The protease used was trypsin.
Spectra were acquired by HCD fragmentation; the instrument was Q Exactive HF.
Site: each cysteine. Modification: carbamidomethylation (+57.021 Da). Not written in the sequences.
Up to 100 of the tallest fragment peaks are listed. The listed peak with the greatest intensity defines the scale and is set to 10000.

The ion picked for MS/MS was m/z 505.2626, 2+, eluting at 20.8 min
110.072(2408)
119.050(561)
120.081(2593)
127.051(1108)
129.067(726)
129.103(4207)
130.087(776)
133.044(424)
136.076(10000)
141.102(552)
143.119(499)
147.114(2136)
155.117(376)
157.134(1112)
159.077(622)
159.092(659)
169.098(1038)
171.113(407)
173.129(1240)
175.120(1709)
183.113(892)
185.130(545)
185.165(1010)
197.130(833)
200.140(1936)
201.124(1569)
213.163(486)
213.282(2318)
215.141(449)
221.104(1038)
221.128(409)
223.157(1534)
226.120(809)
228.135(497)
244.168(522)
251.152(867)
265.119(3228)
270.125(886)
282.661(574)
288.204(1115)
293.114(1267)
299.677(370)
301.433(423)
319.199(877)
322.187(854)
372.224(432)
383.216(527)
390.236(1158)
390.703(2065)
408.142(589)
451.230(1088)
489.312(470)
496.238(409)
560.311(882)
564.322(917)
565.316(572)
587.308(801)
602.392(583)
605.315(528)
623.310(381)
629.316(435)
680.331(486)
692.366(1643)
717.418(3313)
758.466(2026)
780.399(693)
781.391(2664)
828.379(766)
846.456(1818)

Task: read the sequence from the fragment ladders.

Neutral precursor mass: 1008.511 Da, from m/z 505.2626 at charge 2+.

y series, C-terminal end first, starting from the mass of water plus a proton (19.018):
y1 147.114: +128.096 = K
y3 319.199: +172.085 = a gap that fits A + T (order open)
y4 390.236: +71.037 = A
y5 489.312: +99.076 = V
y6 602.392: +113.080 = L/I
y7 717.418: +115.026 = D
y8 846.456: +129.038 = E
The whole peptide (MH+) lies 163.06 above the last y ion, matching Y

b series, reading in from the N-terminus, initial value a proton (1.007):
b2 293.114: +292.107 = a gap that fits E + Y (order open)
b3 408.142: +115.028 = D

The steps fix YEDLVA(172.085 Da)K, where a mass stands for residues that they leave open. L is written for L/I.

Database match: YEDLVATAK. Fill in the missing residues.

TA accounts for the 172.085 gap (calc. 172.085).
The whole peptide comes to 1008.513 Da, against 1008.511 measured.

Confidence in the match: 99%
Fragment matches:
| m/z | ion |
|---|---|
| 147.11 | y1 |
| 319.20 | y3 |
| 390.24 | y4 |
| 489.31 | y5 |
| 602.39 | y6 |
| 717.42 | y7 |
| 846.46 | y8 |
| 293.11 | b2 |
| 408.14 | b3 |
| 129.10 | y1-H2O |
| 130.09 | y1-NH3 |
| 200.14 | y2-H2O |
| 201.12 | y2-NH3 |
| 372.22 | y4-H2O |
| 265.12 | a2 |
| 136.08 | immonium Y |